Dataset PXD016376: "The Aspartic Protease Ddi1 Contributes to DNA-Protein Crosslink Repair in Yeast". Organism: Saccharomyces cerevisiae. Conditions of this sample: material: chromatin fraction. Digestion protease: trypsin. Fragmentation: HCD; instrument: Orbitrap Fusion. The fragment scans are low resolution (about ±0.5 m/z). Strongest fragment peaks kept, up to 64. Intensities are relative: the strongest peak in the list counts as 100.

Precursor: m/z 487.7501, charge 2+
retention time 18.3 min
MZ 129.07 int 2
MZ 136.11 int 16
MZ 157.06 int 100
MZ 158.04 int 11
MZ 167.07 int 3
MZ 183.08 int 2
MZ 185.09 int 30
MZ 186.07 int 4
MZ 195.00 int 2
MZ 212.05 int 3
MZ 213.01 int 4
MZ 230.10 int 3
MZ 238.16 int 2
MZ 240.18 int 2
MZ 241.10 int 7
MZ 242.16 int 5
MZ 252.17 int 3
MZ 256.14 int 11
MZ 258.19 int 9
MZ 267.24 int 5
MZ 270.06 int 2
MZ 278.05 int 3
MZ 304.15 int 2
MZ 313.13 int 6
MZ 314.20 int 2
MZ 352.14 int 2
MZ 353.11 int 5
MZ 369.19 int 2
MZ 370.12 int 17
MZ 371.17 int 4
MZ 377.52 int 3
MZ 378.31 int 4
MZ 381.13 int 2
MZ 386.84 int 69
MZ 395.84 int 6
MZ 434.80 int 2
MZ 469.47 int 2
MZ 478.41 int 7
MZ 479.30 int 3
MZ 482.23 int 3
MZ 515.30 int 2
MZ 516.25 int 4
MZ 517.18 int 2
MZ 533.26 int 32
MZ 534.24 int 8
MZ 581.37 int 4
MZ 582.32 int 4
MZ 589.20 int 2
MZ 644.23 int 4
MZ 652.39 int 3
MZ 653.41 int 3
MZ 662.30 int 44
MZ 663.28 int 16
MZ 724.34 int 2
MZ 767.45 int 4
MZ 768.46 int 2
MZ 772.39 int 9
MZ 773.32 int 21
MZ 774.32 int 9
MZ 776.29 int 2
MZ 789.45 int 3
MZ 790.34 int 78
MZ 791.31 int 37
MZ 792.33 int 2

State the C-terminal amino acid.
Arginine, R.

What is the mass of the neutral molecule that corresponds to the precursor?
It comes to 973.486 Da, via (m/z − 1.00728) × 2.

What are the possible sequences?
1. AIQEYNAR(+10) | 0.99

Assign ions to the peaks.
| m/z | ion |
|---|---|
| 136.11 | imm(Y) |
| 157.06 | a(2) |
| 185.09 | y(1) or b(2) |
| 238.16 | y(2)-H2O |
| 256.14 | y(2) |
| 313.13 | b(3) |
| 352.14 | y(3)-H2O |
| 353.11 | y(3)-NH3 |
| 370.12 | y(3) |
| 371.17 | y(3) 13C |
| 386.84 | y(6)-H2O(2+) |
| 516.25 | y(4)-NH3 |
| 517.18 | y(4)-NH3 13C |
| 533.26 | y(4) |
| 534.24 | y(4) 13C |
| 644.23 | y(5)-H2O |
| 662.30 | y(5) |
| 663.28 | y(5) 13C |
| 772.39 | b(7)-H2O or y(6)-H2O |
| 773.32 | b(7)-NH3 or y(6)-NH3 |
| 790.34 | y(6) |
| 791.31 | y(6) 13C |